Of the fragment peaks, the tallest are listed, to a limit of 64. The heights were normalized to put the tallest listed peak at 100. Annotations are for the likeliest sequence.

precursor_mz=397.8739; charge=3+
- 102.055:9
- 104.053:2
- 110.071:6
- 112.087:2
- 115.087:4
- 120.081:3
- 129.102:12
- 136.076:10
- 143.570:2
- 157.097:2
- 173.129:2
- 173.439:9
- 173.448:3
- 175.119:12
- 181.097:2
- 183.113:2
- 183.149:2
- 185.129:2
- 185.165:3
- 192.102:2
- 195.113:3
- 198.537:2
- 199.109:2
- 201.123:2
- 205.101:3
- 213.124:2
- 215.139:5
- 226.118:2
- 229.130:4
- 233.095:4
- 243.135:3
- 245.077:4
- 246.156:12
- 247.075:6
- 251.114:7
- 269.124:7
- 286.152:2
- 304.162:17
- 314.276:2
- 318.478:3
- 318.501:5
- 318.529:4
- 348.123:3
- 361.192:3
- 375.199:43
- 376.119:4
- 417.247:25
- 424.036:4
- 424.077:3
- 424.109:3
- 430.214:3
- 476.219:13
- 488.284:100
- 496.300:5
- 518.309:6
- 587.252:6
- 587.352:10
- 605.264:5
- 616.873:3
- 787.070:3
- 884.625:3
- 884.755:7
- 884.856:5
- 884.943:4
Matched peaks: 102.055 [immonium E], 104.053 [immonium M], 112.087 [immonium R-NH3], 181.097 [b3++], 205.101 [int TM-CO], 213.124 [b2-NH3], 215.139 [int IE-CO], 229.130 [y2-NH3], 233.095 [int TM], 243.135 [int IE], 245.077 [int DE], 246.156 [y2], 247.075 [int MD], 286.152 [int ER], 348.123 [int TMD], 361.192 [b3], 375.199 [y3], 376.119 [int MDE], 476.219 [b4], 488.284 [y4], 587.252 [b5-H2O], 587.352 [y5], 605.264 [b5]
Possible peptides:
1. KTMDEVIERA (firm)
Calculated monoisotopic mass: 1190.5965 Da | Precursor mass error: +2.8 ppm | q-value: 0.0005 | Protein match: Retinal dehydrogenase 2 (ALDH1A2, O94788) | Location: 429-438 | Organism: Homo sapiens | Measured neutral mass: 1190.600 Da | Order not shown by the fragments: K1-M3, R9-A10

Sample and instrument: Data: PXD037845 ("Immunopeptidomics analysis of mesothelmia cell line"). Source organism: Homo sapiens. HLA class I immunopeptidome of a patient-derived epithelioid mesothelioma cell line, explored to find candidate tumor antigens (cancer testis antigens, endogenous retrovirus-derived and modified peptides) for vaccines. HLA-I peptides were immunoprecipitated from one cell line and fractionated into 10 pooled RP-HPLC fractions, each analysed by LC-MS/MS. Peptides analyzed as is, no protease digest. Acquired on Orbitrap Fusion.